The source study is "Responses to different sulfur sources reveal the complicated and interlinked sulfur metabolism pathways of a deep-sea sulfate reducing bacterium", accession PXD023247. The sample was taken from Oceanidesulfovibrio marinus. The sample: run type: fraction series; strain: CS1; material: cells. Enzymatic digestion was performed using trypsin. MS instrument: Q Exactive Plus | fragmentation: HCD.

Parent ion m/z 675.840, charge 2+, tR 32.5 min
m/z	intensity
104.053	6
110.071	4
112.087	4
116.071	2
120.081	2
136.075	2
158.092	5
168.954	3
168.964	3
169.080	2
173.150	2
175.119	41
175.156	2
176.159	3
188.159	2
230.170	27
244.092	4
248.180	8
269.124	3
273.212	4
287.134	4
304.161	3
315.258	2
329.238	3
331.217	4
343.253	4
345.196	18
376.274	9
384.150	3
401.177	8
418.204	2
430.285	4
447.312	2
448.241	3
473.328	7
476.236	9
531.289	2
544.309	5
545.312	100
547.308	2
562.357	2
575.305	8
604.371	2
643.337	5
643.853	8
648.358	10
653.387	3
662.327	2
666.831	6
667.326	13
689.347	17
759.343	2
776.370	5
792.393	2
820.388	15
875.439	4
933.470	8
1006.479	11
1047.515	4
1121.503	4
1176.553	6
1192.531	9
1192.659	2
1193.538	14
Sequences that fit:
#1 [+229.1629]-DMVNMLNER | 0.99
Modifications: a TMT 6/10/11-plex tag on the N-terminus; Formula: C52[13C]4H96N15[15N]O18S2; Calculated monoisotopic mass: 1349.6634 Da; Share of listed intensity explained: 50%; Bond coverage: 8 of 8; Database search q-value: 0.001; From protein: Hydantoinase/oxoprolinase family protein (DQK91_07340, A0A6P1ZMB1); Location: 390-398; Precursor neutral mass: 1349.665 Da; Residues whose order the peaks leave open: none
Peak labels:
  104.053 immonium M
  112.087 immonium R-NH3
  158.092 y1-NH3
  175.119 y1
  230.170 whole tag
  244.092 int(NE)
  287.134 y2-NH3
  304.161 y2
  345.196 b1
  401.177 y3-NH3
  418.204 y3
  448.241 a2
  476.236 b2
  531.289 y4
  547.308 a3
  575.305 b3
  662.327 y5
  666.831 precursor-H2O 2+
  667.326 precursor-NH3 2+
  689.347 b4
  759.343 y6-NH3
  776.370 y6
  792.393 a5
  820.388 b5
  875.439 y7
  933.470 b6
  1006.479 y8
  1047.515 b7
  1176.553 b8